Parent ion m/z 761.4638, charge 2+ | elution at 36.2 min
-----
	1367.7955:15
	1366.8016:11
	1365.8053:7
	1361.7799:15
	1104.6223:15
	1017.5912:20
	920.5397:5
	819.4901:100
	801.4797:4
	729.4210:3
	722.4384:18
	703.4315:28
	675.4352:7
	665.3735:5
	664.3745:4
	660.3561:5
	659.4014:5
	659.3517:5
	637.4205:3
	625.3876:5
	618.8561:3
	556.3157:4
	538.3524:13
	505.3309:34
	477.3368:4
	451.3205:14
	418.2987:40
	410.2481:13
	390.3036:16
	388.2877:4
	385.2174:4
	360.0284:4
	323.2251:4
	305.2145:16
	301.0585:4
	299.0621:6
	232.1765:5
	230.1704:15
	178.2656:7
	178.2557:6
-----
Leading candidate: [TMTpro]-LSPTPPSSK[TMTpro] (99%)
PTMs: a TMTpro tag on the N-terminus and a TMTpro tag on K9; Formula: C56[13C]14H118N12[15N]4O20; Calculated mass: 1520.9059 Da; Bond coverage: 8 of 8; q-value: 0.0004
Assignments:
451.3205,y1
538.3524,y2
625.3876,y3
722.4384,y4
819.4901,y5
410.2481,y5^2+
920.5397,y6
1017.5912,y7
1104.6223,y8
418.2987,b1
505.3309,b2
703.4315,b4
801.4797,y5-H2O
390.3036,a1
477.3368,a2
675.4352,a4
305.2145,tag ion

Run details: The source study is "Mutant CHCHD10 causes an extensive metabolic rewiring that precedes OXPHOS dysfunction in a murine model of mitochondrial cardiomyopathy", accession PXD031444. The sample analysed here came from Mus musculus. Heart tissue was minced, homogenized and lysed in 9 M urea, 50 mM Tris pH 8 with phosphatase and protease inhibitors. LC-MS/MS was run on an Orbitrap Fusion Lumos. The sample: material: heart. Digested with trypsin. The instrument was Orbitrap Fusion Lumos, and the fragmentation method was HCD.